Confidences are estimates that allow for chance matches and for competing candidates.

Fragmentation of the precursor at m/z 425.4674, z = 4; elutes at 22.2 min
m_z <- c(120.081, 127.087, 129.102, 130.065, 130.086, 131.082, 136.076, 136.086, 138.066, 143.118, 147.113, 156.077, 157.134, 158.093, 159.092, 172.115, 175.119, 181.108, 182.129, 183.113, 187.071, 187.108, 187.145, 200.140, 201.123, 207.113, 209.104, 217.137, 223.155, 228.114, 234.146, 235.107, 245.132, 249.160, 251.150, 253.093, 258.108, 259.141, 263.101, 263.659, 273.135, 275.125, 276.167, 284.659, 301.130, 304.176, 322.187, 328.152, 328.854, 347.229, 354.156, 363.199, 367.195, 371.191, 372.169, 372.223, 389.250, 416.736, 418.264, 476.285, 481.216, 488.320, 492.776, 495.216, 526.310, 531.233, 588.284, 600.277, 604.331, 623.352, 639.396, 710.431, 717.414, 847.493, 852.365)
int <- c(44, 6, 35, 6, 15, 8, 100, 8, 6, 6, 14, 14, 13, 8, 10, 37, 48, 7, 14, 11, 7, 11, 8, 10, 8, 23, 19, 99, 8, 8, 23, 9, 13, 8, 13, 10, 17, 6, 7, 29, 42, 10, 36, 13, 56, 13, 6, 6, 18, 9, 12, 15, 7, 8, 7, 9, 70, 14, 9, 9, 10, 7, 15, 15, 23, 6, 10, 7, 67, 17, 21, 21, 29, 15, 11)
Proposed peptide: HYALDDHHALHLTR (confidence 0.99)
Modifications: none
Monoisotopic mass: 1697.8386 Da
Explained intensity: 49%
Cleavages seen: 11 of 13
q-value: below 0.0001
Protein match: Methylcrotonoyl-CoA carboxylase beta chain, mitochondrial (Mccc2, Q3ULD5)
Species: Mus musculus
Observed mass: 1697.840 Da
Residues whose order the peaks leave open: H1-Y2, L4-D5
Annotated peaks: y1+ 175.12; y2+ 276.17; y3+ 389.25; y4+ 526.31; y4++ 263.66; y5+ 639.40; y6+ 710.43; y7+ 847.49; y8++ 492.78; y8+++ 328.85; y9+++ 367.20; b2+ 301.13; b3+ 372.17; b5+ 600.28; b7+ 852.37; b8++ 495.22; b9+++ 354.16; y1-NH3+ 158.09; y2-NH3+ 259.14; y3-NH3+ 372.22; a2+ 273.14; internal-HA-CO 181.11; internal-YA-CO 207.11; internal-HA 209.10; internal-LH-CO 223.16; internal-YA 235.11; internal-LH 251.15; internal-DH 253.09; internal-HH 275.13; internal-HAL 322.19; imm(Y) 136.08

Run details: The biological material was derived from Mus musculus. Kidney mitochondrial membranes (20 µg) digested with trypsin in 0.5% deoxycholate for 48 h; deoxycholate removed by ethyl acetate extraction; nano C18 reverse-phase LC, 84 min gradient; Q Exactive Plus, HCD top-10 DDA, label-free. Conditions of this sample: material: kidney mitochondrial membranes; genotype: wild type; health: healthy; time: age 4-5 weeks. Enzyme used for proteolysis: trypsin. Fragmentation was done with HCD.